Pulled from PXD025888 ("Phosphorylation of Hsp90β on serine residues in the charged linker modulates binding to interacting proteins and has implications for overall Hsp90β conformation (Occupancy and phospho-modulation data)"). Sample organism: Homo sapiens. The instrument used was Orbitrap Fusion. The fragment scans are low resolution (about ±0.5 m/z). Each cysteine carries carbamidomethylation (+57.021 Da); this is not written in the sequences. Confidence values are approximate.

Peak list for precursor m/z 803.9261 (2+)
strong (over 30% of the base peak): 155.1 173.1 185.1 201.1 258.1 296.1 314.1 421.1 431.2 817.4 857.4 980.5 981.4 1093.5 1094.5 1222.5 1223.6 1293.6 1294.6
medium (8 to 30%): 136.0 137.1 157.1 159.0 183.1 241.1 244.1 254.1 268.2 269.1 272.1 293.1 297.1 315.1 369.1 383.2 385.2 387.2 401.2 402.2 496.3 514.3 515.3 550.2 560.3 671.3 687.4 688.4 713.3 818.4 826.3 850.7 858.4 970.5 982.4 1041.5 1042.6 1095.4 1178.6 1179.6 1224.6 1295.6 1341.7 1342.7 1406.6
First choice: LSLAEIYEQEYIK[Label:13C(6)15N(2)]
P(correct): 99%
Next best: none found
Share of listed intensity explained: 57%
Organism: Homo sapiens
Precursor neutral mass: 1605.838 Da
Stretches of unproven order: L1-S2
Fragment annotation:
136.0  imm. Y
155.1  y(1)
173.1  a(2)
183.1  b(2)-H2O
201.1  b(2)
268.2  y(2)
296.1  b(3)-H2O
314.1  b(3)
385.2  b(4)
431.2  y(3)
496.3  b(5)-H2O
514.3  b(5)
560.3  y(4)
671.3  y(5)-NH3
688.4  y(5)
817.4  y(6)
818.4  y(6) M+1
980.5  y(7)
981.4  y(7) M+1
1093.5  y(8)
1094.5  y(8) M+1
1222.5  y(9)
1223.6  y(9) M+1
1293.6  y(10)
1294.6  y(10) M+1
1406.6  y(11)